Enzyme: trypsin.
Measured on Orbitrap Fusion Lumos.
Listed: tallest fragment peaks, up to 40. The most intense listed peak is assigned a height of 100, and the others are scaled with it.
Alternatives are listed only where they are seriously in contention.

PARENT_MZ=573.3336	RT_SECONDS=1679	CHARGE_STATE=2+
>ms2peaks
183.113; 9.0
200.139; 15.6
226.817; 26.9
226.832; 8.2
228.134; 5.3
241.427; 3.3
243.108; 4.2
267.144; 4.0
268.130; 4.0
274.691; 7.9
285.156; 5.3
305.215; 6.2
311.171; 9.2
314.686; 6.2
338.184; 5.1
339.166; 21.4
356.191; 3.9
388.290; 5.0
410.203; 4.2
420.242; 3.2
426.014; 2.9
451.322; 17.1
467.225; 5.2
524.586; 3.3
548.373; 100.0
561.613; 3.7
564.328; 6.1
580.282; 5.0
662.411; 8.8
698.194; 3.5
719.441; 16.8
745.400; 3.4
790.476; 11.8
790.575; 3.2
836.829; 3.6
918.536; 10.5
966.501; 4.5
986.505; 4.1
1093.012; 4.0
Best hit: QVGAAGNPK[TMTpro]
ID confidence: 99%
Other candidates: nothing close
PTMs: a TMTpro tag on K9
Elemental formula: C43[13C]7H85N13[15N]2O15
Calculated monoisotopic mass: 1144.6525 Da
Precursor error: +0.1 ppm
Share of listed intensity explained: 69%
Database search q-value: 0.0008
Source protein: Probable signale peptide (Bd2606, Q6MK10)
Neutral mass: 1144.653 Da
Order taken from the database: Q1-V2
Peak identities:
a2	200.139
b2	228.134
int. AGN	243.108
b3-H2O	267.144
b3-NH3	268.130
b3	285.156
tag ion	305.215
b4-H2O	338.184
b4-NH3	339.166
b4	356.191
b5-NH3	410.203
y1	451.322
b6-NH3	467.225
y2	548.373
prec-H2O^2	564.328
b7-H2O	580.282
y3	662.411
y4	719.441
y5	790.476
y7	918.536